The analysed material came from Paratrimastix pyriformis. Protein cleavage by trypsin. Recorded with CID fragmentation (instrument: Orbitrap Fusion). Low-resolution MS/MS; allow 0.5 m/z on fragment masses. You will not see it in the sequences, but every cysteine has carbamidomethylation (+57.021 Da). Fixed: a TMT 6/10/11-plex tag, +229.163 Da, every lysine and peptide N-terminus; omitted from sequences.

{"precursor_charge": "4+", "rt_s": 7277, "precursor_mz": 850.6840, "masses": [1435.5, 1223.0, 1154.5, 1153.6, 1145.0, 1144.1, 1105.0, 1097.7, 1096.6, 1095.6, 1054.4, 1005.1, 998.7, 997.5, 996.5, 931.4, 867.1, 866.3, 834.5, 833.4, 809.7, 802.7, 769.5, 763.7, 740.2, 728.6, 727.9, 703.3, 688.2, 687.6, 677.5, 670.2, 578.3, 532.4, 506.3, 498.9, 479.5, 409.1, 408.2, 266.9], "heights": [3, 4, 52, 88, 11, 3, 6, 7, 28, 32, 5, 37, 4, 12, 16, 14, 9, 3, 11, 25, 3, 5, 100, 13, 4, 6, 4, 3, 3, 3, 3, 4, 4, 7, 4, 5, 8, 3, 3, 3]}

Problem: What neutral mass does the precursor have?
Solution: Applying (m/z − 1.00728) × 4 yields 3398.707 Da.

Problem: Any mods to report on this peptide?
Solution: Nope.

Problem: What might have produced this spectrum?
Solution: EFPTEYVPTVFENYTCHVPVNDKR 99%

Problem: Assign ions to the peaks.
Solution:
ion	m/z
y2^2	266.9
y6^2	479.5
b2	506.3
y2	532.4
y12^3	578.3
y14^3	670.2
y9^2	677.5
y15^3	703.3
y10^2	727.9
y17^3	769.5
y11^2	809.7
b5	833.4
b5 M+1	834.5
y12^2	866.3
y13^2	931.4
b6	996.5
b6 M+1	997.5
y15^2	1054.4
b7	1095.6
b7 M+1	1096.6
y16^2	1105.0
y17-H2O^2	1144.1
y17^2	1153.6

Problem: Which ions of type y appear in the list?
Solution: y2, y6, y9, y10, y11, y12, y13, y14, y15, y16 and y17.

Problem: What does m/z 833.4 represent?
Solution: m/z 833.4 is labelled b5, which refers to the first 5 residues (EFPTE), charge 1+.

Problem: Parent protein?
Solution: Rho-related protein racB (PAPYR_7074, A0ABQ8UFD9), residues 30 to 53.

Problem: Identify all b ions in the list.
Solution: b2, b5, b6 and b7.